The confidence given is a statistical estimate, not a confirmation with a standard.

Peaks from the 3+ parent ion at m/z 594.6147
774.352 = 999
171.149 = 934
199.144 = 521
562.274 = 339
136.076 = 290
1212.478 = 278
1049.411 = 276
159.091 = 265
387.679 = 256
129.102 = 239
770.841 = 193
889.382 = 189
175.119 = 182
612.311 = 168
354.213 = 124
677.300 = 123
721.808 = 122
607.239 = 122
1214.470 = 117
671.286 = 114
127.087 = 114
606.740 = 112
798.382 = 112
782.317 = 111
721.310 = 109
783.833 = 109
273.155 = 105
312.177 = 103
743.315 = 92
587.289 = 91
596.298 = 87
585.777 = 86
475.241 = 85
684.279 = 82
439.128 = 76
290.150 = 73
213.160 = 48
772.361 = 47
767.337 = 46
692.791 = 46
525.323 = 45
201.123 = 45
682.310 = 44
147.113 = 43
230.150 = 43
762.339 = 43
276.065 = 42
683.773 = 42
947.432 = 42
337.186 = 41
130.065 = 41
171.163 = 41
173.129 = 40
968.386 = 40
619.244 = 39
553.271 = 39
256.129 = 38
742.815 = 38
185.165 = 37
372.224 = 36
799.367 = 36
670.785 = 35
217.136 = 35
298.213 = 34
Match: [Carbamyl]-VVVTKYC[Carbamidomethyl]DPDSYHR (almost certain)
Mass error: +1.1 ppm
Protein: Splicing factor U2AF 65 kDa subunit (U2AF2, P26368)
Protein's organism: Homo sapiens
Precursor neutral mass: 1780.822 Da
Residues whose order the peaks leave open: V1-V2
Peaks accounted for:
175.119 → y(1)
312.177 → y(2)
475.241 → y(3)
562.274 → y(4)
677.300 → y(5)
774.352 → y(6)
387.679 → y(6)++
889.382 → y(7)
1049.411 → y(8)
1212.478 → y(9)
606.740 → y(9)++
670.785 → y(10)++
721.310 → y(11)++
770.841 → y(12)++
553.271 → b(9)++
762.339 → y(12)-NH3++
171.149 → VV-CO internal
173.129 → VT-CO internal
199.144 → VV internal
201.123 → VT internal
230.150 → TK internal
276.065 → C[Carbamidomethyl]D internal
439.128 → YC[Carbamidomethyl]D internal
136.076 → Y immonium
607.239 → y(9)++ M+1
721.808 → y(11)++ M+1

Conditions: The sample comes from Homo sapiens. Allele-specific transcription factor binding at colorectal cancer risk SNPs was mapped by DNA pulldown of nuclear extracts from colorectal cancer cell lines with reference or alternate allele oligonucleotides, followed by quantitative proteomics. The design compares the two alleles of each SNP, with rs1800734 studied in most depth across three cell lines. The sample: strain: LoVo. Peptides were produced with trypsin as the protease. The technique used to fragment the peptides was HCD.